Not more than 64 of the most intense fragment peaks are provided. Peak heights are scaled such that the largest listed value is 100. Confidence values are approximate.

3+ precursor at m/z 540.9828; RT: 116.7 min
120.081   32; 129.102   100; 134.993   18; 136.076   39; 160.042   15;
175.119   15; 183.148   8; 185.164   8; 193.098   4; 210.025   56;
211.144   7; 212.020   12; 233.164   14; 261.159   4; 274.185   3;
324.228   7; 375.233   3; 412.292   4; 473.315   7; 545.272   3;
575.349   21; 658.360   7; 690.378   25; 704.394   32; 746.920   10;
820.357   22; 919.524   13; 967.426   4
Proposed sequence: KLFVDVSKETVTVR
Certainty: 0.99
PTMs: none; Chemical formula: C73H125N19O22; Calculated monoisotopic mass: 1619.9247 Da; Precursor mass error: +1.2 ppm; Share of listed intensity explained: 31%; Bonds covered: 8 of 13; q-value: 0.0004
Interpreted peaks: 120.081 imm F; 175.119 y1; 274.185 y2; 375.233 y3; 575.349 y5; 690.378 y12^2; 704.394 y6; 746.920 y13^2; 919.524 y8

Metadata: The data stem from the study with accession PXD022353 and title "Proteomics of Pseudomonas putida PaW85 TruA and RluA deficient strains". The material is from Pseudomonas putida KT2440. Proteins were digested with trypsin. The experiment used LTQ Orbitrap XL as its mass spectrometer.